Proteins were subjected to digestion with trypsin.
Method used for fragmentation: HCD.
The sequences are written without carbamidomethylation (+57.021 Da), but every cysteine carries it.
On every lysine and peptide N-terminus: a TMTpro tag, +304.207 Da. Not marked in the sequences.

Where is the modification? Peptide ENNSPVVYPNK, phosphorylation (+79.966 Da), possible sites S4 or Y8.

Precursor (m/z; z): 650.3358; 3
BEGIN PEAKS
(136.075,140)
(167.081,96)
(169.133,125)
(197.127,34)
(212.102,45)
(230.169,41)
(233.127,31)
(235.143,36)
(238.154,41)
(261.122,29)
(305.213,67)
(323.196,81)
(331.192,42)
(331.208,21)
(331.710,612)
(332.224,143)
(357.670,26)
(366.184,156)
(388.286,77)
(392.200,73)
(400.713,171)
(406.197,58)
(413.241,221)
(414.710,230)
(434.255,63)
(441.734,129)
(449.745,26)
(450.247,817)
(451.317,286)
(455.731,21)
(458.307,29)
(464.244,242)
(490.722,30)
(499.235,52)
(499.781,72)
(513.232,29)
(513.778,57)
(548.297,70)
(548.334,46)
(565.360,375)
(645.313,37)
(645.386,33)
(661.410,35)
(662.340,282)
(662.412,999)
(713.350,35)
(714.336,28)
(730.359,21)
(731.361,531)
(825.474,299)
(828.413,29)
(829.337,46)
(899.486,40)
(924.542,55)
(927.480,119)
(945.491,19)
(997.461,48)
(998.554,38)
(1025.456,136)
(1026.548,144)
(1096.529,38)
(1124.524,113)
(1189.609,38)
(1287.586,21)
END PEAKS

Looking at y4^2+ at 413.241, y4 at 825.474 and b6 at 1025.456, the match is with S4, not with Y8. S4 bears the modification, and the peptide is ENNS[Phospho]PVVYPNK.

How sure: 99%
Marked peaks: 451.317 = y1, 565.360 = y2, 662.412 = y3, 331.710 = y3^2+, 825.474 = y4, 413.241 = y4^2+, 924.542 = y5, 434.255 = b1, 548.297 = b2, 662.340 = b3, 829.337 = b4, 1025.456 = b6, 1124.524 = b7, 1287.586 = b8, 548.334 = y2-NH3, 645.386 = y3-NH3, 323.196 = y3-NH3^2+, 645.313 = b3-NH3, 731.361 = b4-H3PO4, 828.413 = b5-H3PO4, 927.480 = b6-H3PO4, 1026.548 = b7-H3PO4, 1189.609 = b8-H3PO4, 997.461 = a6, 1096.529 = a7, 169.133 = internal PV-CO, 197.127 = internal PV, 212.102 = internal PN, 233.127 = internal YP-CO, 261.122 = internal YP, 136.075 = imm. Y, 305.213 = tag ion